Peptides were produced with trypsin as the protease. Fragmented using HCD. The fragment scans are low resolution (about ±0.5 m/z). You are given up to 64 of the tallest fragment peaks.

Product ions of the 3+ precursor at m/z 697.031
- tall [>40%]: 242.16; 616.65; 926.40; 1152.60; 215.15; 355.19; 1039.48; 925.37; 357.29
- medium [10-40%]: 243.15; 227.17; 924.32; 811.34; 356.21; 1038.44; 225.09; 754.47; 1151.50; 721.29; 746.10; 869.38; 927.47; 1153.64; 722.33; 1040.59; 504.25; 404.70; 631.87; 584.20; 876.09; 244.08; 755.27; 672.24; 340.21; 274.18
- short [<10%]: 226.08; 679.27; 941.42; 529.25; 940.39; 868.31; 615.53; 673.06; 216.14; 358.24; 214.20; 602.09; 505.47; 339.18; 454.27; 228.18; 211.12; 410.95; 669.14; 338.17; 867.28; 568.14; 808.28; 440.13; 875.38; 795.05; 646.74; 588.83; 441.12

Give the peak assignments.
357.29 y3 +PIK
504.25 y4 +F
940.39 y7 +WHL
1039.48 y8 +V
588.83 y9++ +H
646.74 y10++ +D
811.34 y13++ +LSE
875.38 y14++ +E
584.20 y14+++
924.32 y15++ +P
616.65 y15+++
340.21 b3 +ELP
242.16 y2-H2O
339.18 y3-H2O
225.09 b2-H2O
215.15 a2
754.47 y6 or y12++
358.24 y3 iso1
1040.59 y8 iso1

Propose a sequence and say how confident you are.
ELPELSEDHVWHLFPIK - almost certain